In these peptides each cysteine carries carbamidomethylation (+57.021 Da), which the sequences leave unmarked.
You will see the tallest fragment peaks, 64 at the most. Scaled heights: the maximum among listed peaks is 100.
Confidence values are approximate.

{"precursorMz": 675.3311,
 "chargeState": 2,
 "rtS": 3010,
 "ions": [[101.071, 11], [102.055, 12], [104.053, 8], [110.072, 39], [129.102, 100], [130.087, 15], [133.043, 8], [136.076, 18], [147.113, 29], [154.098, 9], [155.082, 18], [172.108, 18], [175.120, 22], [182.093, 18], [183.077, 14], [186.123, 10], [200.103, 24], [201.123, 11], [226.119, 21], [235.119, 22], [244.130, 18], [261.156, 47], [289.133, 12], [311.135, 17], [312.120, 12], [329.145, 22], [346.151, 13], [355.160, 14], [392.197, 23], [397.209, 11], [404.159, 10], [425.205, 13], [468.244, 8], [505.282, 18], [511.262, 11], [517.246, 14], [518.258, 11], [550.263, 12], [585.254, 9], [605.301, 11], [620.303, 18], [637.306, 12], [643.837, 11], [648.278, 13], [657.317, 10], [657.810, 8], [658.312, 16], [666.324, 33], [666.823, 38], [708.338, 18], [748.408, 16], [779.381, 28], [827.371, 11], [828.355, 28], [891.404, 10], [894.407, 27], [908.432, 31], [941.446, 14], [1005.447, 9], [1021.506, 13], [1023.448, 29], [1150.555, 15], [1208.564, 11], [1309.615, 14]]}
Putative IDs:
#1 QAEICKDIMNK [0.99]
Modifications: only the fixed ones | Formula: C55H96N16O19S2 | Precursor mass error: -0.2 ppm | Explained intensity: 60% | Backbone bonds with an ion: 9 of 10 | Precursor neutral mass: 1348.648 Da | Residues the ladder does not order: Q1-A2
Assigned peaks: 129.102 = y1-H2O+, 261.156 = y2+, 666.823 = parent-NH3++, 666.324 = parent-H2O++, 908.432 = y7+, 147.113 = y1+, 828.355 = b7-NH3+, 200.103 = b2+, 392.197 = y3+, 329.145 = b3+, 505.282 = y4+, 172.108 = a2+, 244.130 = y2-NH3+, 182.093 = b2-H2O+, 620.303 = y5+, 311.135 = b3-H2O+, 748.408 = y6+, 130.087 = y1-NH3+, 1150.555 = y9+, 183.077 = b2-NH3+, 517.246 = internal ICKD, 941.446 = b8-NH3+, 1021.506 = y8+, 425.205 = b4-NH3+, 312.120 = b3-NH3+, 102.055 = immonium E, 289.133 = internal CK, 101.071 = a1+, 511.262 = y8++, 827.371 = b7-H2O+, 891.404 = y7-NH3+, 404.159 = internal CKD, 104.053 = immonium M, 133.043 = immonium C(cam)

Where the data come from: Sample source (organism): Dreissena rostriformis bugensis. Experimental condition: material: digestive gland. Proteins were proteolysed with trypsin. Spectrometer: Q Exactive HF-X.